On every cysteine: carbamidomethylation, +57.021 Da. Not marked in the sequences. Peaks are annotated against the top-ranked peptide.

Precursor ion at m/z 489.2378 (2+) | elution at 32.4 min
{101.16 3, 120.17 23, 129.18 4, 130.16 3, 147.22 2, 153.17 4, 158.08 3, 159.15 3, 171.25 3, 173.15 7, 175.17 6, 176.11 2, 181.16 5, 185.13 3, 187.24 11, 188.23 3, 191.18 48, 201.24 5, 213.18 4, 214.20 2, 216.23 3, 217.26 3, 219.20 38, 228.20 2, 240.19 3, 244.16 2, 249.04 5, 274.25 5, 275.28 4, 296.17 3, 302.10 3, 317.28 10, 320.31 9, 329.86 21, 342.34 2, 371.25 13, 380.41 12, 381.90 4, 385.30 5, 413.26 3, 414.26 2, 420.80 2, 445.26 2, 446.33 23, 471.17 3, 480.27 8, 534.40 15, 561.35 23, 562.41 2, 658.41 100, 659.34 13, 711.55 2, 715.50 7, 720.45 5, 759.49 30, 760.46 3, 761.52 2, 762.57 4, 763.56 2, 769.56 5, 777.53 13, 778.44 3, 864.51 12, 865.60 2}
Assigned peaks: 120.17 Imm-F, 175.17 y1, 191.18 a2, 201.24 b2-H2O, 219.20 b2, 228.20 y2-H2O, 317.28 y3, 320.31 b3, 329.86 y6++, 371.25 y7-H2O++, 380.41 y7++, 446.33 y4, 561.35 y5, 562.41 y5 isotope, 658.41 y6, 659.34 y6 isotope, 759.49 y7, 760.46 y7 isotope
Best hit: AFTPDEAAR
Est. probability: 0.99
Close rivals: none found
Chemical formula: C42H64N12O15 | Theoretical neutral mass: 976.4614 Da | Bond coverage: 6 of 8 | From protein: Integrase, putative (DR_0513, Q9RX02) | Order not shown by the fragments: A1-F2

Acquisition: The peptides come from proteins digested with trypsin. Fragmentation mode: HCD. Fragment masses are of low resolution, good to about 0.5 m/z.